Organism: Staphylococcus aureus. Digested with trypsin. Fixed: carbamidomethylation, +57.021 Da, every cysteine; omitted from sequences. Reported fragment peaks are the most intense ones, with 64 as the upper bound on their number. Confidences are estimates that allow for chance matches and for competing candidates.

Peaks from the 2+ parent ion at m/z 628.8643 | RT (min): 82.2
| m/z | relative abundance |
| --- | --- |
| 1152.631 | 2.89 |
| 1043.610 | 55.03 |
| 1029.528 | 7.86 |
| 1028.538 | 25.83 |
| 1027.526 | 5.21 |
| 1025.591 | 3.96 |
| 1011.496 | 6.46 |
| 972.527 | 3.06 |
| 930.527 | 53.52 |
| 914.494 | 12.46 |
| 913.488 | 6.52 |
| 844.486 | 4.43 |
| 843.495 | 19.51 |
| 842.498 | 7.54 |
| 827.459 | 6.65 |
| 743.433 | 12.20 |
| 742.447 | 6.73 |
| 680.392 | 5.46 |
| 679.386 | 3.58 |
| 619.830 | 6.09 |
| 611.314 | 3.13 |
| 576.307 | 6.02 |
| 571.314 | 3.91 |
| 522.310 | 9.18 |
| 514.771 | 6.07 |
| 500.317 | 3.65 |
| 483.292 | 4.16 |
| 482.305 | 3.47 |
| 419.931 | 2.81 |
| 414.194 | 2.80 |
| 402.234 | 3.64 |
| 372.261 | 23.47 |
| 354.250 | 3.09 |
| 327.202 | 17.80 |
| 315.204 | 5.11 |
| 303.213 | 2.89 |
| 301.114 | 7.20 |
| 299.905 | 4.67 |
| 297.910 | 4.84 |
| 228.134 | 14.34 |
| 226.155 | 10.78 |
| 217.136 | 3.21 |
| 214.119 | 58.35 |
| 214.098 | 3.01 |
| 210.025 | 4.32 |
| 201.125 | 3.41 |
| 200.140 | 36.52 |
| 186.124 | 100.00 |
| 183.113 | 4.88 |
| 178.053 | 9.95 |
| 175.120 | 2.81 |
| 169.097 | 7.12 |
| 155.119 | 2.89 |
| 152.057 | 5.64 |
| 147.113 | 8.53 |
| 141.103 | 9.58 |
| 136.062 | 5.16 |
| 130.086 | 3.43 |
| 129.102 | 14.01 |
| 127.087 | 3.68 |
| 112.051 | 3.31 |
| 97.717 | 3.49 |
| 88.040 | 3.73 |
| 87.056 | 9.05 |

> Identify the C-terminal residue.
The residue is lysine (K).

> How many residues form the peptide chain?
The peptide has 11 residues.

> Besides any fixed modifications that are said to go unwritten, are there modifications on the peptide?
No modifications to list.

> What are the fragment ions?
87.056: a1
129.102: y1-H2O
130.086: y1-NH3
147.113: y1
183.113: internal-LS-H2O
186.124: a2
201.125: internal-LS
214.119: b2
226.155: internal-PK
327.202: b3
354.250: y3-H2O
372.261: y3
483.292: y4-NH3
500.317: y4
522.310: y9^2
742.447: y6
843.495: y7
930.527: y8
1025.591: y9-H2O
1043.610: y9

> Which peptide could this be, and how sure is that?
NVLSTLEQPKK - 99%

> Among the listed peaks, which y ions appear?
y1, y3, y4, y6, y7, y8 and y9.

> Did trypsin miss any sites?
The peptide has 1, after K10.

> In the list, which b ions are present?
b2 and b3.

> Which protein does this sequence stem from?
Large ribosomal subunit protein uL4 (rplD, P61058), residues 141 to 151.